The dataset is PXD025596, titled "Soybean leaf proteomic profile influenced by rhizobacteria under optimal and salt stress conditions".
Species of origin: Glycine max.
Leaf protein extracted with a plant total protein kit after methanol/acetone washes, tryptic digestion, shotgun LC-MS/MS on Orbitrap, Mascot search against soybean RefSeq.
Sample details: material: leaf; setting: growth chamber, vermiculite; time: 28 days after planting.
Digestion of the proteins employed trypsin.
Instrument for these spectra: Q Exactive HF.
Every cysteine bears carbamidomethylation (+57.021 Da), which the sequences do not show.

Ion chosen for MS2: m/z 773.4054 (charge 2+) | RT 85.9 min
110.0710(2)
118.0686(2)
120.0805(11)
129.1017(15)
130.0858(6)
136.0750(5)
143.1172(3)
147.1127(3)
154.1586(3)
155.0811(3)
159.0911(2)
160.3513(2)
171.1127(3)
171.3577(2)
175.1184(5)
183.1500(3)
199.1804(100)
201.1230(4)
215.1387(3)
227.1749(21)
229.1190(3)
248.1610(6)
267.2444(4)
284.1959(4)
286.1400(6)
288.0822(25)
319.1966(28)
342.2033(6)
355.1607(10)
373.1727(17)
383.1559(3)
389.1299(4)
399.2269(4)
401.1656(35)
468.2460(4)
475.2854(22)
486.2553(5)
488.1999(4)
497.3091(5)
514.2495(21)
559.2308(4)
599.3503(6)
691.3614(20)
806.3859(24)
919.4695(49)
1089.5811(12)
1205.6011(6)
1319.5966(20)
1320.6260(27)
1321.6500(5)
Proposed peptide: LIDDGIIDSEGVATK
How sure: confident
Next best: none close
PTMs: none; Formula: C66H112N16O26; Theoretical neutral mass: 1544.7934 Da; Mass error: +1.9 ppm; Bonds covered: 11 of 14; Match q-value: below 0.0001; Organism: Glycine max
Fragment annotation:
y1 147.1127
y2 248.1610
y3 319.1966
y5 475.2854
y7 691.3614
y8 806.3859
y9 919.4695
y11 1089.5811
b2 227.1749
b3 342.2033
b5 514.2495
y1-H2O 129.1017
y1-NH3 130.0858
a2 199.1804
a5 486.2553
internal GI-CO 143.1172
internal GI 171.1127
internal ID-CO 201.1230
internal ID 229.1190
internal GII 284.1959
internal DGI 286.1400
internal DDG 288.0822
internal SEGV 373.1727
internal DSEG 389.1299
internal IDDG 401.1656